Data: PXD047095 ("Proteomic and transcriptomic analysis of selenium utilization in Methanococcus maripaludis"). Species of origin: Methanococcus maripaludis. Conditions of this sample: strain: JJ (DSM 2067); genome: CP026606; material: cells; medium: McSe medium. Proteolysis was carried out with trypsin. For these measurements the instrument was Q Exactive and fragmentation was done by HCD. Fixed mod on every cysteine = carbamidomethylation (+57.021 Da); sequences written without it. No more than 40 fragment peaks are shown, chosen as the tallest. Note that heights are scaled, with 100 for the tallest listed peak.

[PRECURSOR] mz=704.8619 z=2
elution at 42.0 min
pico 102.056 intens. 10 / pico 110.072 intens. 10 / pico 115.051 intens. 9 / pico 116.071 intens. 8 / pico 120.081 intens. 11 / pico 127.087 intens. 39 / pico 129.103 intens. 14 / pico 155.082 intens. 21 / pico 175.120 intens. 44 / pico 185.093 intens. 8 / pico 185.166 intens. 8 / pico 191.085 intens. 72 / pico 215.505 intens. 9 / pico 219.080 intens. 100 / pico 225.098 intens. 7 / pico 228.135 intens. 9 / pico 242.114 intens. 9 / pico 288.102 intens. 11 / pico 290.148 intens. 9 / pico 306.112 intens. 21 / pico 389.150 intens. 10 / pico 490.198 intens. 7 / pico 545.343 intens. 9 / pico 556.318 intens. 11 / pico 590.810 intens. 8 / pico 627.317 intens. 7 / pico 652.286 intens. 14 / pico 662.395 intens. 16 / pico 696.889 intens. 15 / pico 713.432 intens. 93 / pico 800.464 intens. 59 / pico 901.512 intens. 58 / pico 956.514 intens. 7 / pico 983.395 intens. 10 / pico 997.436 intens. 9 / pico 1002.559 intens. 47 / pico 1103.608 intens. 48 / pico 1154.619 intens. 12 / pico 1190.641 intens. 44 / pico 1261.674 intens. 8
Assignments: 155.082 = b2-CH4SO; 175.120 = y1; 185.093 = internal SP; 191.085 = a2; 219.080 = b2; 242.114 = b3-CH4SO; 288.102 = b3-H2O; 306.112 = b3; 389.150 = b4-H2O; 490.198 = b5-H2O; 545.343 = y5; 713.432 = y7; 800.464 = y8; 901.512 = y9; 1002.559 = y10; 1103.608 = y11; 1190.641 = y12; 1261.674 = y13
Suggested sequence: M[Oxidation]ASTTTSPAGSLIR (confident)
Modifications: oxidation on M1; Monoisotopic mass: 1407.7028 Da; Explained intensity: 73%; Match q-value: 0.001; Neutral mass: 1407.709 Da; Peptide ends: one end was not made by the enzyme; Order not shown by the fragments: P8-A9, G10-I13